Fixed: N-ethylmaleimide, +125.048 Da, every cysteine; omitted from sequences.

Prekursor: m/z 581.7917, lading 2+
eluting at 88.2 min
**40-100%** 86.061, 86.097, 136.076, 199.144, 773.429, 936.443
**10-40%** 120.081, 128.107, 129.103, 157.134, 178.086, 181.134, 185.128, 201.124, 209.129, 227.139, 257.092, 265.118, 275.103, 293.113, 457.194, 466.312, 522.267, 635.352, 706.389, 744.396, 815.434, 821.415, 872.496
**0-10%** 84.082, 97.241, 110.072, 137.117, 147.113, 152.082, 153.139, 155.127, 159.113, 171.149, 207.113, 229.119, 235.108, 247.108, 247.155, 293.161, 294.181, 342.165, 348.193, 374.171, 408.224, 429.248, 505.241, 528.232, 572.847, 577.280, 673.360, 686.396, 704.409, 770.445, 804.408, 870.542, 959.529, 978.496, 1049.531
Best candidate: (+42.01)-ALDDAINNFK
Confidence: fair
Alternative assignments: nothing close
Precursor neutral mass: 1161.569 Da
Peak annotations: 84.082 [imm K-NH3], 86.061 [a1], 86.097 [imm L/I], 120.081 [imm F], 129.103 [y1-H2O], 147.113 [y1], 157.134 [AI-CO internal], 185.128 [AI internal], 199.144 [a2], 201.124 [LD-CO internal], 209.129 [b2-H2O], 227.139 [b2], 229.119 [LD internal], 294.181 [y2], 342.165 [b3], 408.224 [y3], 457.194 [b4], 505.241 [y4-NH3], 522.267 [y4], 528.232 [b5], 635.352 [y5], 706.389 [y6], 821.415 [y7], 936.443 [y8], 1049.531 [y9]

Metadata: The sample under study is from Drosophila melanogaster. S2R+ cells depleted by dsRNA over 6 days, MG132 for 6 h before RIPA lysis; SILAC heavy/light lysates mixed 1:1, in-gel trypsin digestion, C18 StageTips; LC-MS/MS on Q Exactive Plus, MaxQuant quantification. Experimental condition: strain: S2R+; material: cells; silac mix: Hakai knockdown (heavy) vs lacZ control knockdown (light), forward. Protein digestion was performed with trypsin. Fragmentation by HCD; spectra measured on Q Exactive Plus.